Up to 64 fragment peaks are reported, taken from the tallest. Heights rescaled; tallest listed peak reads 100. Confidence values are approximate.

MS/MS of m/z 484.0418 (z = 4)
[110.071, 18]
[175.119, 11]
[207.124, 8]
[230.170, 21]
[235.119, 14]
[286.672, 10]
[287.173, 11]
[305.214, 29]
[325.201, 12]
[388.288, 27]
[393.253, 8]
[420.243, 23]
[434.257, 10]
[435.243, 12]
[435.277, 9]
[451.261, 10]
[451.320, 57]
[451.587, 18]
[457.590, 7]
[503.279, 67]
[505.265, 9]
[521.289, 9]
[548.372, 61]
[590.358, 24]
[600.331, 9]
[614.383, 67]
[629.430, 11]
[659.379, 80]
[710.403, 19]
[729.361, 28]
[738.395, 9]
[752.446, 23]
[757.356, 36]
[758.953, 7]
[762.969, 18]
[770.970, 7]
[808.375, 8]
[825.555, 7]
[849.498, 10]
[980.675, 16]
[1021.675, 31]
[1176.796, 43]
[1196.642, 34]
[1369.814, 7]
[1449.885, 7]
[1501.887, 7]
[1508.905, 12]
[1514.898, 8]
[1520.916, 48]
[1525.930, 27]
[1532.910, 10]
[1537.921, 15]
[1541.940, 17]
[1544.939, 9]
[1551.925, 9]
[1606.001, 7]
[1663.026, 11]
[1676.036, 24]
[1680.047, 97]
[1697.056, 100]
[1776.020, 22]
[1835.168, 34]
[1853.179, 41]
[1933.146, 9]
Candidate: [TMTpro]-ERS[Phospho]PVK[TMTpro]PK[TMTpro]
Est. probability: 0.99
Modifications: a TMTpro tag on the N-terminus, phosphorylation on S3, a TMTpro tag on K6 and a TMTpro tag on K8; Chemical formula: C65[13C]21H149N16[15N]6O24P; Precursor mass error: +0.1 ppm; Bonds covered: 6 of 7; Observed mass: 1932.138 Da; Stretches of unproven order: P4-V5
Peak annotations:
[110.071, 18] <none>
[175.119, 11] <none>
[207.124, 8] <none>
[230.170, 21] <none>
[235.119, 14] <none>
[286.672, 10] <none>
[287.173, 11] <none>
[305.214, 29] <cleaved tag>
[325.201, 12] <none>
[388.288, 27] <none>
[393.253, 8] <none>
[420.243, 23] <none>
[434.257, 10] <b1>
[435.243, 12] <none>
[435.277, 9] <none>
[451.261, 10] <none>
[451.320, 57] <y1>
[451.587, 18] <none>
[457.590, 7] <none>
[503.279, 67] <none>
[505.265, 9] <none>
[521.289, 9] <none>
[548.372, 61] <y2>
[590.358, 24] <b2>
[600.331, 9] <none>
[614.383, 67] <none>
[629.430, 11] <internal PVK[TMTpro]>
[659.379, 80] <b3-H3PO4>
[710.403, 19] <none>
[729.361, 28] <a3>
[738.395, 9] <none>
[752.446, 23] <none>
[757.356, 36] <b3>
[758.953, 7] <none>
[762.969, 18] <none>
[770.970, 7] <none>
[808.375, 8] <none>
[825.555, 7] <none>
[849.498, 10] <none>
[980.675, 16] <y3>
[1021.675, 31] <none>
[1176.796, 43] <y5>
[1196.642, 34] <none>
[1369.814, 7] <none>
[1449.885, 7] <none>
[1501.887, 7] <none>
[1508.905, 12] <none>
[1514.898, 8] <none>
[1520.916, 48] <none>
[1525.930, 27] <none>
[1532.910, 10] <none>
[1537.921, 15] <none>
[1541.940, 17] <none>
[1544.939, 9] <none>
[1551.925, 9] <none>
[1606.001, 7] <none>
[1663.026, 11] <none>
[1676.036, 24] <none>
[1680.047, 97] <none>
[1697.056, 100] <none>
[1776.020, 22] <none>
[1835.168, 34] <none>
[1853.179, 41] <none>
[1933.146, 9] <p>

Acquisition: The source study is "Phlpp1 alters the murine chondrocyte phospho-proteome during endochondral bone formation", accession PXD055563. This sample is of Mus musculus origin. Proteins were cut into peptides with trypsin. Instrument used: Orbitrap Fusion Lumos.